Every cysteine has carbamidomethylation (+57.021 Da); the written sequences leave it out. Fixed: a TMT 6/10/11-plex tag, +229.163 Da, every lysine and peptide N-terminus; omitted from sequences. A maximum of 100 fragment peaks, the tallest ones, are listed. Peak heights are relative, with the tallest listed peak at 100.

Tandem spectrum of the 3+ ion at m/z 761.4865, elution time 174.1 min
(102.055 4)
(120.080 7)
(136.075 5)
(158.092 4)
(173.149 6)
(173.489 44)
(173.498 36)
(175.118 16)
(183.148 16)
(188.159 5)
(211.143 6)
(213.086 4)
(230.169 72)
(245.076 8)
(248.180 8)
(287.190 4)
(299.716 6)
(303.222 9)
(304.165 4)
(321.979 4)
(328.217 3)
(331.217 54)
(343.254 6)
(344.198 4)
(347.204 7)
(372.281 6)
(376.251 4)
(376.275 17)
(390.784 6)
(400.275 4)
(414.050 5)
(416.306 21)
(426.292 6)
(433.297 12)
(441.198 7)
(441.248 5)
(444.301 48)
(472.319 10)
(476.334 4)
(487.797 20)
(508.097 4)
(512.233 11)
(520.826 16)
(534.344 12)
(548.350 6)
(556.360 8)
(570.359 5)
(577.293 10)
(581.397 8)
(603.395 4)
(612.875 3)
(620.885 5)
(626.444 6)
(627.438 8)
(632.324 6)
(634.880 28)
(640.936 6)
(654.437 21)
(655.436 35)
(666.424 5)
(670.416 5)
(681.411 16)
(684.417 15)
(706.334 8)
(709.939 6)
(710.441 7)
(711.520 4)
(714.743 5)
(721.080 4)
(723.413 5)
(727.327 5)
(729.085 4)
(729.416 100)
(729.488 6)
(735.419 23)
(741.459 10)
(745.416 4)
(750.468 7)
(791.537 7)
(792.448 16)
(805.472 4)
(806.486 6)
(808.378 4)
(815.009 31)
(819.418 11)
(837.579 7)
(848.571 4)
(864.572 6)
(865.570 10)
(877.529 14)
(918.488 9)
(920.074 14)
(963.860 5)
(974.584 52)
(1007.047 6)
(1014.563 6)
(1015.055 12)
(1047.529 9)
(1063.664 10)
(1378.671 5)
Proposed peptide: TIPIPISKPPVFTGK (almost certain)
PTMs: only the fixed ones
Calculated mass: 2281.4382 Da
Precursor mass error: -0.2 ppm
Matched intensity: 42%
Bond coverage: 11 of 14
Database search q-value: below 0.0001
Order taken from the database: P3-I4, P5-I6, P10-V11
Fragment matches: 120.08 is imm(F) | 230.17 is tag ion | 303.22 is a(1) | 331.22 is b(1) | 344.20 is PVF internal | 376.28 is y(1) | 416.31 is a(2) | 426.29 is b(2)-H2O | 433.30 is y(2) | 441.25 is PPVF internal | 444.30 is b(2) | 487.80 is y(7)++ | 534.34 is y(3) | 626.44 is a(4) | 654.44 is b(4) | 655.44 is PISK internal | 666.42 is y(8)++ | 681.41 is y(4) | 709.94 is y(9)++ | 710.44 is y(9)++ isotope | 815.01 is y(11)++ | 864.57 is b(6) | 865.57 is PIPISK internal | 877.53 is y(6) | 920.07 is y(13)++ | 974.58 is y(7)

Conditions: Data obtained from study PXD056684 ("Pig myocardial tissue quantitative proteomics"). organism=Sus scrofa domesticus. Recorded for this sample: strain: Large White; material: myocardial tissue. Digestion of the proteins employed trypsin. The measurements used Orbitrap Fusion as the mass spectrometer and HCD for fragmentation.